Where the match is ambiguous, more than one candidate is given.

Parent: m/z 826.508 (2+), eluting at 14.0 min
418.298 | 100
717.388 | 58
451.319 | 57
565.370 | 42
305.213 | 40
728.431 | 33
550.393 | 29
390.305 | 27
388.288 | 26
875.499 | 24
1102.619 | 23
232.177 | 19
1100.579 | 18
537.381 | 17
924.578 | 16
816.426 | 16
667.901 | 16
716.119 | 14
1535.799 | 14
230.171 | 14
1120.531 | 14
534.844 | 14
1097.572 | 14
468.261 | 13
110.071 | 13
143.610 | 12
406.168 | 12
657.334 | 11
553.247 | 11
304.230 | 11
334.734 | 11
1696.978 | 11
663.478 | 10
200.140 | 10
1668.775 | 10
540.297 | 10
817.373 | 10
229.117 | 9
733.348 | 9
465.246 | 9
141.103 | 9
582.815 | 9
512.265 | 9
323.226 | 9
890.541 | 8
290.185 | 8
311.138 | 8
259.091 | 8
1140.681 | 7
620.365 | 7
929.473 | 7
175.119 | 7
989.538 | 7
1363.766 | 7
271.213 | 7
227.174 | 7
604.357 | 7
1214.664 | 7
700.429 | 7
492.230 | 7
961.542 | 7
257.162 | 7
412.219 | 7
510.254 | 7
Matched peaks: {"b1+": 418.298, "y1+": 451.319, "b2+": 565.370, "intact tag": 305.213, "b3+": 728.431, "y2+": 550.393, "a1+": 390.305, "b4+": 875.499, "b6+": 1102.619, "a2+": 537.381, "y5+": 924.578, "y3+": 663.478, "b5+": 989.538, "a3+": 700.429, "a5+": 961.542}
Proposed peptide: [TMTpro]-LFYFNIVK[TMTpro] (prob. 99%)
PTMs: a TMTpro tag on the N-terminus and a TMTpro tag on K8
Calculated monoisotopic mass: 1650.9994 Da
Explained intensity: 44%
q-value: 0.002
Protein: Choline transporter-like protein 2 (SLC44A2, Q8IWA5)
Location: 87-94
Species: Homo sapiens
Neutral mass: 1651.001 Da
Termini: one end was not made by the enzyme

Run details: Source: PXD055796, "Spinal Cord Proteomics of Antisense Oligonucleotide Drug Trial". The sample is from Homo sapiens. The digest was prepared with trypsin. Mass spectrometer Orbitrap Astral, fragmentation HCD.